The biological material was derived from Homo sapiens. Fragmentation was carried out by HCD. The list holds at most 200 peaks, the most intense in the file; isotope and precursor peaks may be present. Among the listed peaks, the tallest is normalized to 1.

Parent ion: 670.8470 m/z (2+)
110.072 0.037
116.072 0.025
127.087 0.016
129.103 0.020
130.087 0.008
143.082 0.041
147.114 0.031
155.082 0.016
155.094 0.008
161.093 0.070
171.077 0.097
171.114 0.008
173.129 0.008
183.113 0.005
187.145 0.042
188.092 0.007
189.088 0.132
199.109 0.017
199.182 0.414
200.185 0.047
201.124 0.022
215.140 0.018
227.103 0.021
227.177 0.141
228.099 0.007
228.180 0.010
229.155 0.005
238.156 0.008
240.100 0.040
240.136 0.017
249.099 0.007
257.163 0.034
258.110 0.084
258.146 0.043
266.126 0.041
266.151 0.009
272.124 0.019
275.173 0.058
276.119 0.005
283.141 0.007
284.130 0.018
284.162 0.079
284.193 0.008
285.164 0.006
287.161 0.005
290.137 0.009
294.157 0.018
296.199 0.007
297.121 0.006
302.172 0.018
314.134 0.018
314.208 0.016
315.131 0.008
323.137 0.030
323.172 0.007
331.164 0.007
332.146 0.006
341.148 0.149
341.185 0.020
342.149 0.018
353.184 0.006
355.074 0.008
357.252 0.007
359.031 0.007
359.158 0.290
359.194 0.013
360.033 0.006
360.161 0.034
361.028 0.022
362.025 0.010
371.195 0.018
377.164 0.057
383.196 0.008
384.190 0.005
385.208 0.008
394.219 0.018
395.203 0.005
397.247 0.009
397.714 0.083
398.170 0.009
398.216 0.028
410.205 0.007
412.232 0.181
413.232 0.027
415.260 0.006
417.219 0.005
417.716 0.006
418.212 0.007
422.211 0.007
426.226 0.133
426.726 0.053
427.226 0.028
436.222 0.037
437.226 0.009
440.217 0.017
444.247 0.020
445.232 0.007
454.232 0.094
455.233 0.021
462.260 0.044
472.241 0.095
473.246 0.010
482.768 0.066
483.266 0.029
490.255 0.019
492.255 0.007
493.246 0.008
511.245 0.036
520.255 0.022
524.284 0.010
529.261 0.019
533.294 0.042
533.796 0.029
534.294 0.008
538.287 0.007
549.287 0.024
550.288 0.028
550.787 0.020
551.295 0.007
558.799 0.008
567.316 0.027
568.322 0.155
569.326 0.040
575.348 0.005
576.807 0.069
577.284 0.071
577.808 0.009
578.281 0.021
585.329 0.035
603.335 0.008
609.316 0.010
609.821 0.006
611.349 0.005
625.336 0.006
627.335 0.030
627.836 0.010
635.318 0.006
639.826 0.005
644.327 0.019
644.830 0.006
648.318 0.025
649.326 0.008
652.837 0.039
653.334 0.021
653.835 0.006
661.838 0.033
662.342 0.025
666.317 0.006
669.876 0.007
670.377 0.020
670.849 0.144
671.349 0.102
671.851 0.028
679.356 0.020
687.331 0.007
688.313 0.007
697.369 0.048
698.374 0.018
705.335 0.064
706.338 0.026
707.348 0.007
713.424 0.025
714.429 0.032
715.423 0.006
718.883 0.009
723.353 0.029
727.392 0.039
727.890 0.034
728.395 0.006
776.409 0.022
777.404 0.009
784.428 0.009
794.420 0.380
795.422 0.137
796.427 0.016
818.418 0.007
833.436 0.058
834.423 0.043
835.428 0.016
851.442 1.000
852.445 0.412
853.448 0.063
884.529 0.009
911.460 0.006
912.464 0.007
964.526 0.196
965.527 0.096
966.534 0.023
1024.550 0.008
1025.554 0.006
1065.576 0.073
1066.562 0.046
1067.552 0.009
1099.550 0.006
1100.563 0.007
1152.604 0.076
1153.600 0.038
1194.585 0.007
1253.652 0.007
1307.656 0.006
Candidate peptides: {"STSTIGPEGVHQK": "high"}
Modified residues: none
Precursor mass error: +4.7 ppm
Explained intensity: 73%
Observed mass: 1339.679 Da
Peak identities: imm. H 110.072, int(GP-CO) 127.087, y_1-H2O 129.103, y_1-NH3 130.087, y_1 147.114, int(GP) 155.082, a_2 161.093, b_2-H2O 171.077, int(IG) 171.114, int(TI-CO) 187.145, b_2 189.088, int(PE-CO) 199.109, int(TI) 215.140, int(PE) 227.103, y_2-H2O 257.163, b_3-H2O 258.110, y_2-NH3 258.146, int(HQ) 266.126, int(TST-H2O) 272.124, y_2 275.173, b_3 276.119, int(STI-H2O) 284.162, int(STI-H2O) M+1 285.164, int(TST) 290.137, int(GVH) 294.157, int(STI) 302.172, int(GPEG) 341.148, int(GPEG) M+1 342.149, b_4-H2O 359.158, int(STIG) 359.194, b_4-H2O M+1 360.161, b_4 377.164, int(PEGV) 383.196, y_3-H2O 394.219, y_3-NH3 395.203, y_7^2+ 397.714, y_7^2+ M+1 398.216, y_3 412.232, y_3 M+1 413.232, y_8-H2O^2+ 417.219, y_8-NH3^2+ 417.716, y_8^2+ 426.226, y_8^2+ M+1 426.726, y_8^2+ M+2 427.226, a_5 462.260, b_5-H2O 472.241, b_5-H2O M+1 473.246, y_9^2+ 482.768, y_9^2+ M+1 483.266, b_5 490.255, int(PEGVH) 520.255, y_10-H2O^2+ 524.284, b_6-H2O 529.261, y_10^2+ 533.294, y_10^2+ M+1 533.796, y_10^2+ M+2 534.294, y_5 568.322, y_5 M+1 569.326, y_11^2+ 576.807, y_12^2+ 627.335, y_12^2+ M+1 627.836, b_7 644.327, int(PEGVHQ) 648.318, int(PEGVHQ) M+1 649.326, parent-H2O^2+ 661.838, parent-H2O^2+ M+1 662.342, parent^2+ 670.849, parent^2+ M+1 671.349, parent^2+ M+2 671.851, y_6-H2O 679.356, y_6 697.369, y_6 M+1 698.374, y_7-H2O 776.409, y_7 794.420, y_7 M+1 795.422, y_7 M+2 796.427, y_8-H2O 833.436, y_8-NH3 834.423, y_8-NH3 M+1 835.428, y_8 851.442, y_8 M+1 852.445, y_8 M+2 853.448, b_10-H2O 911.460, b_10-H2O M+1 912.464, y_9 964.526, y_9 M+1 965.527, y_9 M+2 966.534, y_10 1065.576, y_11 1152.604, y_11 M+1 1153.600, b_12 1194.585, y_12 1253.652